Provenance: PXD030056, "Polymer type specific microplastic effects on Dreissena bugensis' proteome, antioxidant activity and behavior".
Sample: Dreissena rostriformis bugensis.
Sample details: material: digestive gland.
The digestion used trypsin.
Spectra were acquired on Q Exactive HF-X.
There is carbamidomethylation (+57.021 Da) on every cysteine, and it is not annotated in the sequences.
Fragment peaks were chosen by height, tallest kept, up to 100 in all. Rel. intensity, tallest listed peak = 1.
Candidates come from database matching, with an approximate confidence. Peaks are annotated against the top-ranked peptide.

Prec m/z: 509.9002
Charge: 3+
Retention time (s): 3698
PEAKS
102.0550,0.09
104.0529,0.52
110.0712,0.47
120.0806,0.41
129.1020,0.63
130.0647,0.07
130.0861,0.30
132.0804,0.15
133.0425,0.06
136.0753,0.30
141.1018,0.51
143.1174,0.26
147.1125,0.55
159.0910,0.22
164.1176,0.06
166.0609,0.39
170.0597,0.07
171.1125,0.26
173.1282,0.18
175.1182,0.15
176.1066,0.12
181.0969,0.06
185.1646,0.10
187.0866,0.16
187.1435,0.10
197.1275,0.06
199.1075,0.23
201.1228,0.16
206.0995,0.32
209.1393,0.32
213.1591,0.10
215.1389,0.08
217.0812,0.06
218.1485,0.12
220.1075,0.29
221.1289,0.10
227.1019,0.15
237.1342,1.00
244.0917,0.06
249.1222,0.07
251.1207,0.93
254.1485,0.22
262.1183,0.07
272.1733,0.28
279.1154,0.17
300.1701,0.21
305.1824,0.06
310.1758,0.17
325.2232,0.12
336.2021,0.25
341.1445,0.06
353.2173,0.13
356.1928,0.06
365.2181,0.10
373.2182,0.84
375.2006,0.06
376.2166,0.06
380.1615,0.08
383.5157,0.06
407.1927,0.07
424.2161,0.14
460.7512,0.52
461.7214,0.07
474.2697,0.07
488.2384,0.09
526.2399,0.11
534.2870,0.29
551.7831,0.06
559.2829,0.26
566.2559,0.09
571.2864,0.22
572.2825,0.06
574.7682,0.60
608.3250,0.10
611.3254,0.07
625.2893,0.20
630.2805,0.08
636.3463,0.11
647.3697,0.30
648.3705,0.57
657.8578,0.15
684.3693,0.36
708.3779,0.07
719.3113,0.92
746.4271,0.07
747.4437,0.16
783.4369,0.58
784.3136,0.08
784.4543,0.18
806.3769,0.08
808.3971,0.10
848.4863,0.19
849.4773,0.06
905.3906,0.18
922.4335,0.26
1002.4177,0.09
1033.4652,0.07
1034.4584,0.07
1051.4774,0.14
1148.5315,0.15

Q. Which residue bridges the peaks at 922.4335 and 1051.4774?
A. The gap equals 129.0439 and corresponds to glutamate (E), which has a residue mass of 129.0426.

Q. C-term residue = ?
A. Lysine, i.e. K.

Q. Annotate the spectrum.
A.
  147.1125 y1 +K
  218.1485 y2 +A
  365.2181 y3 +F
  636.3463 y5 +RD
  808.3971 y7 +GD
  922.4335 y8 +N
  461.7214 y8^2
  1051.4774 y9 +E
  526.2399 y9^2
  1148.5315 y10 +P
  574.7682 y10^2
  383.5157 y10^3
  625.2893 y11^2 +T
  279.1154 b2 +MF
  380.1615 b3 +T
  129.1020 y1-H2O
  130.0861 y1-NH3
  201.1228 y2-NH3
  1033.4652 y9-H2O
  1034.4584 y9-NH3
  566.2559 y10-NH3^2
  251.1207 a2
  341.1445 PEN internal
  102.0550 imm E
  104.0529 imm M
  120.0806 imm F

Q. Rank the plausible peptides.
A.
* MFTPENGDRDFAK: 99%
Probable co-eluting peptide: VHVIFNYK (2+), giving b2 237.1342, y2 310.1758, b3 336.2021, y3 424.2161, y4 571.2864, y5 684.3693, y6 783.4369